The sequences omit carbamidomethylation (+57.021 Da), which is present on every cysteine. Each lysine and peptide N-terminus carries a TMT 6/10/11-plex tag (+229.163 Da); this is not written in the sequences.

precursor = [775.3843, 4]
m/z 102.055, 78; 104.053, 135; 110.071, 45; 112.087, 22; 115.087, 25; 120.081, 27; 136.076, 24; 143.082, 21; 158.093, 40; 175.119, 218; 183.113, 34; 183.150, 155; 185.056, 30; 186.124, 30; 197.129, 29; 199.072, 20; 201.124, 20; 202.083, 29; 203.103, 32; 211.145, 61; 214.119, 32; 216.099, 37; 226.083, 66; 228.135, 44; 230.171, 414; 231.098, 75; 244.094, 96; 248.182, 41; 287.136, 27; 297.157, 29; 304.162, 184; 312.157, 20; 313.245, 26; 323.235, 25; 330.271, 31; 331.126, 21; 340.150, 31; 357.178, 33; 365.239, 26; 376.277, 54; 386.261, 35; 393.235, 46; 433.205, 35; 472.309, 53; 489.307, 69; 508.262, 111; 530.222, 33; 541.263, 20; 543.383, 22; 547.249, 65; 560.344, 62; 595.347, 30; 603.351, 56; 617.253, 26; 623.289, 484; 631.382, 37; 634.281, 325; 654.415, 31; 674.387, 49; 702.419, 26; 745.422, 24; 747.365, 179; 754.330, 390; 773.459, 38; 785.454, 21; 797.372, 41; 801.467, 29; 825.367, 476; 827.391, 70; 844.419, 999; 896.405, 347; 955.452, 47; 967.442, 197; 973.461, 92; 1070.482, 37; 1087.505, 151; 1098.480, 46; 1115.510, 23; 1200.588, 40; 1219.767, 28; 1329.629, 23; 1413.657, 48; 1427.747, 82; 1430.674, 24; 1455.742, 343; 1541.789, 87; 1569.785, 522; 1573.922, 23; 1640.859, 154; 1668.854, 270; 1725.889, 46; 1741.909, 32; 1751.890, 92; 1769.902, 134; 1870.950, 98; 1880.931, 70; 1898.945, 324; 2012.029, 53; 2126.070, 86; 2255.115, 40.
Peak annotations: y1 +R = 175.119, y2 +E = 304.162, y3 +E = 433.205, y4 +N = 547.249, y5 +S = 634.281, y6 +L = 747.365, y7 +P = 844.419, y8 +E = 973.461, y9 +N = 1087.505, y10 +L = 1200.588, y11 +E = 1329.629, y12 +T = 1430.674, b1 +Y = 393.235, b2 +D = 508.262, b3 +D = 623.289, b4 +M = 754.330, b5 +A = 825.367, b6 +A = 896.405, b7 +A = 967.442, b8 +M = 1098.480, b9 +K = 1455.742, b10 +N = 1569.785, b11 +V = 1668.854, b12 +T = 1769.902, b13 +E = 1898.945, b14 +L = 2012.029, b15 +N = 2126.070, b16 +E = 2255.115, y1-NH3 = 158.093, y2-NH3 = 287.136, y4-NH3 = 530.222, y5-NH3 = 617.253, y7-NH3 = 827.391, y8-H2O = 955.452, y9-NH3 = 1070.482, y12-NH3 = 1413.657, b12-H2O = 1751.890, b13-H2O = 1880.931, a1 = 365.239, a5 = 797.372, a9 = 1427.747, a10 = 1541.789, a11 = 1640.859, a12 = 1741.909, a13 = 1870.950, internal AA-CO = 115.087, internal AA = 143.082, internal VT-H2O = 183.113, internal PL-CO = 183.150, internal NV-CO = 186.124, internal VT = 201.124, internal SN = 202.083, internal TE-CO = 203.103, internal PL = 211.145, internal NV = 214.119, internal NE-CO = 216.099, internal NE-H2O = 226.083, internal LN = 228.135, internal TE = 231.098, internal NE = 244.094, internal SNE = 331.126, internal ELN = 357.178, internal KN = 472.309, internal MK = 489.307, internal PLSNE = 541.263, internal AMK = 560.344, internal MKN = 603.351, internal AAMK = 631.382, internal AMKN = 674.387, internal MKNV = 702.419, imm E = 102.055, imm M = 104.053, imm R-NH3 = 112.087, imm Y = 136.076, cleaved tag = 230.171
Peptide candidates:
#1 YDDMAAAMKNVTELNEPLSNEER	0.99
Formula: C125[13C]8H214N32[15N]2O46S2; Theoretical neutral mass: 3097.5102 Da; Explained intensity: 92%; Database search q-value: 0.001; Protein match: 14-3-3 protein gamma (YWHAG, P61981); Position in protein: 20-42; Organism: Homo sapiens; Observed mass: 3097.508 Da

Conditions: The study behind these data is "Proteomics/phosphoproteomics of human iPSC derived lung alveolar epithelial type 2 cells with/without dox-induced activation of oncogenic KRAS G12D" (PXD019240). Material from Homo sapiens was analysed. The sample: strain: iPSC line with NKX2-1 GFP and SFTPC tdTomato reporters; material: iPSC-derived alveolar epithelial type 2 cells; genotype: doxycycline-inducible KRAS G12D in AAVS1; extract: whole proteome; tmt mix: doxycycline vs vehicle. The digest was prepared with trypsin. The experiment used Q Exactive HF-X as its mass spectrometer. The peak lists were processed by MaxQuant, which moves fragments of known charge to their 1+ m/z.